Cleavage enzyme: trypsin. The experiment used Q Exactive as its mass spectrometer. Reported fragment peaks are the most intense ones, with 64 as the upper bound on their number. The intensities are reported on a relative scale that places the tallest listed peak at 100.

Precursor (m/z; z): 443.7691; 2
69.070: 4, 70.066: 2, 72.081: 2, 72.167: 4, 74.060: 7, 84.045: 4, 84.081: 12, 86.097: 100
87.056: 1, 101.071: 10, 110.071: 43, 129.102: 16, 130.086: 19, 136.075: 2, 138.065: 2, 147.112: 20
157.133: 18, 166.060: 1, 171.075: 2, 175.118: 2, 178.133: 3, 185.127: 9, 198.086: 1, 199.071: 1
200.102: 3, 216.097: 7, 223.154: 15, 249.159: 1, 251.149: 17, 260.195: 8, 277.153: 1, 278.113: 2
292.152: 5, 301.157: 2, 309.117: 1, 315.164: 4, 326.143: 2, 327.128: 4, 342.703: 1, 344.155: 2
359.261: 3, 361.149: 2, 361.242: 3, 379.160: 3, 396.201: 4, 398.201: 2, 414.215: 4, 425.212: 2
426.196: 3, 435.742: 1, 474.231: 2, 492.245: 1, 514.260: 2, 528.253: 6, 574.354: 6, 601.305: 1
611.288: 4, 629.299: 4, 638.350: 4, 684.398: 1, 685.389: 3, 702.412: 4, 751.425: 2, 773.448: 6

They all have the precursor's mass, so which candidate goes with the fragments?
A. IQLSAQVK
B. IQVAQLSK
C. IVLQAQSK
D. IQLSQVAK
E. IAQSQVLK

The answer is E, IAQSQVLK. Matched b and y ions stand at 2 for A, 2 for B, 2 for C, 2 for D and 7 for E.

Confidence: confident
Marked peaks:
72.081: immonium V
84.045: immonium Q-NH3
84.081: immonium K-NH3
86.097: immonium L/I
101.071: immonium Q
129.102: y1-H2O
130.086: y1-NH3
147.112: y1
157.133: a2
185.127: b2
198.086: internal QS-H2O
200.102: internal AQ
216.097: internal QS
260.195: y2
315.164: internal SQV
326.143: internal QSQ-H2O
342.703: y6-H2O++
344.155: internal QSQ
359.261: y3
574.354: y5
684.398: y6-H2O
685.389: y6-NH3
702.412: y6
773.448: y7
Apparently also in the isolation window: HLYNTLK (2+), giving b2 251.149, y3 361.242, b3 414.215, b4 528.253, b5 629.299, y5 638.350